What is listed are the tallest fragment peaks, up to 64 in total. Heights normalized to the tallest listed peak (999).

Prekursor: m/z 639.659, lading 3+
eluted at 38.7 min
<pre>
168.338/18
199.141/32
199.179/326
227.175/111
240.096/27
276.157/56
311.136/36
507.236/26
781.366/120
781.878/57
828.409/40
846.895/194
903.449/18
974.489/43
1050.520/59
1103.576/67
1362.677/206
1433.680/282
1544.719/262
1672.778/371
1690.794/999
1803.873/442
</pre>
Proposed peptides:
- LLEQAMQEDKDNLIEK	0.90
Elemental formula: C81H137N21O30S | Theoretical neutral mass: 1915.9561 Da | Bond coverage: 7 of 15 | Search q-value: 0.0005 | Source protein: Sterol carrier protein 2 (ScpX, Q9VJ43) | Protein positions: 430-445
Peak assignments:
<pre>
168.338/18 none
199.141/32 none
199.179/326 a2
227.175/111 b2
240.096/27 none
276.157/56 y2
311.136/36 none
507.236/26 none
781.366/120 y13^2
781.878/57 none
828.409/40 none
846.895/194 none
903.449/18 none
974.489/43 none
1050.520/59 none
1103.576/67 y9
1362.677/206 y11
1433.680/282 y12
1544.719/262 y13-NH3
1672.778/371 y14-H2O
1690.794/999 y14
1803.873/442 y15
</pre>

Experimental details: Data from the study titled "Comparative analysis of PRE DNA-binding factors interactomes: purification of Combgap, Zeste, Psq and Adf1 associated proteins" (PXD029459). Sample species: Drosophila melanogaster. Conditions of this sample: strain: S2 cells; material: nuclear extract; extract: immunoprecipitation eluate. The proteins were cleaved with trypsin. Data were collected on Orbitrap Fusion Lumos.